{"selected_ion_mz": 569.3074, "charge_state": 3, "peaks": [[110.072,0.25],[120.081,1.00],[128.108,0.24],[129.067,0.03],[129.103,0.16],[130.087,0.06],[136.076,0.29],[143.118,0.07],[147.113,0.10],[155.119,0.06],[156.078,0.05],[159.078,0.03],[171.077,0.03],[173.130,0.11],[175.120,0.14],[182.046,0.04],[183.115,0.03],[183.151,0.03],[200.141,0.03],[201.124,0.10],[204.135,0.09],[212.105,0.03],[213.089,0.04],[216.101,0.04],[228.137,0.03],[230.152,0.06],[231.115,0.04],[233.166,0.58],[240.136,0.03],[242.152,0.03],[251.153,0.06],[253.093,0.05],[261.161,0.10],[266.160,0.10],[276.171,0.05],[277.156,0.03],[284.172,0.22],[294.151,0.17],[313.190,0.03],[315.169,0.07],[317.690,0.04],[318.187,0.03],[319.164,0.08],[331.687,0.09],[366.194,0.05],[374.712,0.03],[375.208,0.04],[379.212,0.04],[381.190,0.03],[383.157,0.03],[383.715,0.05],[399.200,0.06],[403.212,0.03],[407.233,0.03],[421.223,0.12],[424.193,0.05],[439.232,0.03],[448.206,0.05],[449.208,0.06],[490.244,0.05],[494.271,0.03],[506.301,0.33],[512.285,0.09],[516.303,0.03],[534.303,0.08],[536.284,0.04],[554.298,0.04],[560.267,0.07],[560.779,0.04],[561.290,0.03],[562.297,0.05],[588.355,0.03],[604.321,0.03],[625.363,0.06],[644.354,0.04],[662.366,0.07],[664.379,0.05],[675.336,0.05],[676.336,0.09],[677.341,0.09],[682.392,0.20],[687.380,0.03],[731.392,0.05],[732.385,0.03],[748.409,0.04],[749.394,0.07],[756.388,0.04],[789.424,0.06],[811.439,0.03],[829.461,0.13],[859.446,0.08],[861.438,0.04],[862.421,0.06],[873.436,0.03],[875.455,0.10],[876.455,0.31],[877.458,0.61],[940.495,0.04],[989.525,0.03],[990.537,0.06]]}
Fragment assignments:
120.081 → imm F
877.458 → b7+
110.072 → imm H
128.108 → a1+
284.172 → y2+
682.392 → y6+
129.103 → y1-H2O+
829.461 → y7+
421.223 → b3+
147.113 → y1+
512.285 → y4+
331.687 → b5++
859.446 → b7-H2O+
534.303 → b4+
662.366 → b5+
749.394 → b6+
625.363 → y5+
251.153 → int HL
399.200 → y3+
130.087 → y1-NH3+
366.194 → b6-H2O++
731.392 → b6-H2O+
253.093 → int DH
664.379 → y6-H2O+
379.212 → int QHL
216.101 → int QS
644.354 → b5-H2O+
940.495 → y8-NH3+
381.190 → y3-H2O+
403.212 → b3-H2O+
494.271 → y4-H2O+
439.232 → b7++
242.152 → int LQ
313.190 → y5++
Peptide matches: {"[Acetyl]-IQHLQSQFGLLDHK": "80%"}

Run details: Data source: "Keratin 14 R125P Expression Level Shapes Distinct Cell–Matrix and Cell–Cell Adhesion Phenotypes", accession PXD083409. organism=Homo sapiens. Conditions of this sample: material: integrin adhesion complexes from keratinocytes; time: 72 h culture; extract: DTBP-crosslinked integrin adhesion complex isolation, in-gel trypsin digestion. Digestion enzyme: trypsin. Data were collected on Q Exactive HF.